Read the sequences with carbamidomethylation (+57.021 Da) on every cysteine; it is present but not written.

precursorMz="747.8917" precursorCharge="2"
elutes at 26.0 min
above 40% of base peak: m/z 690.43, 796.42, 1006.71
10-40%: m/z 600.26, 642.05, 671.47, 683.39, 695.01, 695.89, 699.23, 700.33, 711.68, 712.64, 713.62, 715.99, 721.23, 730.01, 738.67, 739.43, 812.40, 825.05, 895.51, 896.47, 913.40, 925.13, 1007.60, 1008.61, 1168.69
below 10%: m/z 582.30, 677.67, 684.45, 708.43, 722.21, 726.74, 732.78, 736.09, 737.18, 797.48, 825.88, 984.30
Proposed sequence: DPNCLVLTQVHAK
P(correct): 99%
Chemical formula: C64H107N19O20S; Calculated monoisotopic mass: 1493.7660 Da; Intensity explained: 45%; Bonds covered: 8 of 12; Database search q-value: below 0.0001; Precursor neutral mass: 1493.769 Da
Peak labels: 582.30 -> y5 | 600.26 -> b5 | 642.05 -> y11^2 | 683.39 -> y6 | 684.45 -> y6 iso1 | 690.43 -> y12^2 | 699.23 -> b6 | 700.33 -> b6 iso1 | 796.42 -> y7 | 797.48 -> y7 iso1 | 812.40 -> b7 | 895.51 -> y8 | 896.47 -> y8 iso1 | 913.40 -> b8 | 1008.61 -> y9 | 1168.69 -> y10

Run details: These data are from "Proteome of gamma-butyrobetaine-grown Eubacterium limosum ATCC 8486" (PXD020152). Species of origin: Eubacterium limosum. Conditions of this sample: strain: ATCC 8486; genome: CP019962.1; material: cells; treatment: gamma-butyrobetaine as growth substrate; dose: 50 mM; medium: defined anaerobic low salt medium. Digestion was done with trypsin. The instrument used was Orbitrap Fusion. Low-resolution MS/MS; allow 0.5 m/z on fragment masses.